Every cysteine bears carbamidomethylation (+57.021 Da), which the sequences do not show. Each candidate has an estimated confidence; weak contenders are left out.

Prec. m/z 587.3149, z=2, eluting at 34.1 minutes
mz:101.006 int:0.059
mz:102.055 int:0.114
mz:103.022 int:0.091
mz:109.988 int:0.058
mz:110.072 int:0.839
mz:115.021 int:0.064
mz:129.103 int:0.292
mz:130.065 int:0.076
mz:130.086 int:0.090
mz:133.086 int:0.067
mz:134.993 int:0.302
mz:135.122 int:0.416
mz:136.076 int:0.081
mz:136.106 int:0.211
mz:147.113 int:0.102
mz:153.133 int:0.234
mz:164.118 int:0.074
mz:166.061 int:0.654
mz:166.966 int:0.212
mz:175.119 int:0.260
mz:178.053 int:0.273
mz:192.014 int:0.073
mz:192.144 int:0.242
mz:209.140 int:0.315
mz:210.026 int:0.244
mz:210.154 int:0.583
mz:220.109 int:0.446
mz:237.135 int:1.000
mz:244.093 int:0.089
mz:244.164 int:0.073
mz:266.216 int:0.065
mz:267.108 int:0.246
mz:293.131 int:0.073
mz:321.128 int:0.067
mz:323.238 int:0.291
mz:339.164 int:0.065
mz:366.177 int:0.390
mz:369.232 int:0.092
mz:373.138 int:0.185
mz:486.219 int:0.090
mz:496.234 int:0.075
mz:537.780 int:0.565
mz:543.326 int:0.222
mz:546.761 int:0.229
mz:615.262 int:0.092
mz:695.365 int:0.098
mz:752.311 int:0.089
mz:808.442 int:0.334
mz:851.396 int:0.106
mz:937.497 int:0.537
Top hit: VHELNEEIGK[+6.0201]
Confidence: secure
Theoretical neutral mass: 1172.6133 Da | Error: +1.7 ppm | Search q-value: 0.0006 | Precursor neutral mass: 1172.615 Da | Stretches of unproven order: N5-E7
Explained peaks: y1+ 153.133, y2+ 210.154, y3+ 323.238, y6+ 695.365, y8+ 937.497, y9++ 537.780, b2+ 237.135, b3+ 366.177, b7+ 851.396, y1-H2O+ 135.122, y1-NH3+ 136.106, y2-H2O+ 192.144, a2+ 209.140, internal NE 244.093, internal HE 267.108, internal NEE 373.138, internal ELNE 486.219, Imm-E 102.055, Imm-H 110.072

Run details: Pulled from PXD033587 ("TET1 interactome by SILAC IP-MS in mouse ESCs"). Sample organism: Mus musculus. Sample conditions: material: embryonic stem cells; silac mix: Tet1 FLAG IP (light) vs empty vector IP (heavy). Digestion protease: trypsin. Acquired on LTQ Orbitrap Velos with HCD.